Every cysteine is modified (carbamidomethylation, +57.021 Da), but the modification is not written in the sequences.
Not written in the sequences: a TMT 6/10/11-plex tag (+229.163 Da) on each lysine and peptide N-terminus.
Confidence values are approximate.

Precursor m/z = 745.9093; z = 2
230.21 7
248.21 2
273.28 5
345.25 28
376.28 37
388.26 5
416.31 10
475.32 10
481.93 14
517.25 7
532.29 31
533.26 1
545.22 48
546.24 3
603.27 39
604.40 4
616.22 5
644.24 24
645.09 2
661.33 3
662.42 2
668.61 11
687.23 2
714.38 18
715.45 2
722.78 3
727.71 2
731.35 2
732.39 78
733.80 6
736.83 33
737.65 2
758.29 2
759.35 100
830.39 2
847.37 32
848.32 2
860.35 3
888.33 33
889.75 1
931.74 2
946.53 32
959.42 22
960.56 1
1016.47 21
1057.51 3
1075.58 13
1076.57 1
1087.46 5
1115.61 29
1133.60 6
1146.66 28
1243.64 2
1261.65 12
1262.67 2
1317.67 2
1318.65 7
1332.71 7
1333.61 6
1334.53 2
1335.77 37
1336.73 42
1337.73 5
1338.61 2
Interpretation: DAEVDEAGVK (99%)
Elemental formula: C58[13C]8H109N13[15N]2O23
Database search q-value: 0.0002
Species: Paratrimastix pyriformis
Observed mass: 1489.804 Da
Order taken from the database: none
Marked peaks:
230.21 7 n/a
248.21 2 n/a
273.28 5 n/a
345.25 28 b1
376.28 37 y1
388.26 5 a2
416.31 10 b2
475.32 10 y2
481.93 14 n/a
517.25 7 a3
532.29 31 y3
533.26 1 y3 13C
545.22 48 b3
546.24 3 b3 13C
603.27 39 y4
604.40 4 y4 13C
616.22 5 a4
644.24 24 b4
645.09 2 b4 13C
661.33 3 n/a
662.42 2 n/a
668.61 11 n/a
687.23 2 n/a
714.38 18 y5-H2O
715.45 2 n/a
722.78 3 n/a
727.71 2 n/a
731.35 2 n/a
732.39 78 y5
733.80 6 n/a
736.83 33 prec-H2O(2+)
737.65 2 n/a
758.29 2 n/a
759.35 100 b5
830.39 2 n/a
847.37 32 y6
848.32 2 y6 13C
860.35 3 a6
888.33 33 b6
889.75 1 n/a
931.74 2 n/a
946.53 32 y7
959.42 22 b7
960.56 1 b7 13C
1016.47 21 b8
1057.51 3 y8-H2O
1075.58 13 y8
1076.57 1 y8 13C
1087.46 5 a9
1115.61 29 b9
1133.60 6 n/a
1146.66 28 y9
1243.64 2 n/a
1261.65 12 n/a
1262.67 2 n/a
1317.67 2 n/a
1318.65 7 n/a
1332.71 7 n/a
1333.61 6 n/a
1334.53 2 n/a
1335.77 37 n/a
1336.73 42 n/a
1337.73 5 n/a
1338.61 2 n/a

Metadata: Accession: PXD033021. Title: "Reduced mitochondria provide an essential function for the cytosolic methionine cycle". The sample was taken from Paratrimastix pyriformis. Sample details: material: cells; tmt channels: differential centrifugation subcellular fractions (LOPIT). Proteins were subjected to digestion with trypsin. Fragment spectra were generated by CID and measured on Orbitrap Fusion. The fragment scans are low resolution (about ±0.5 m/z).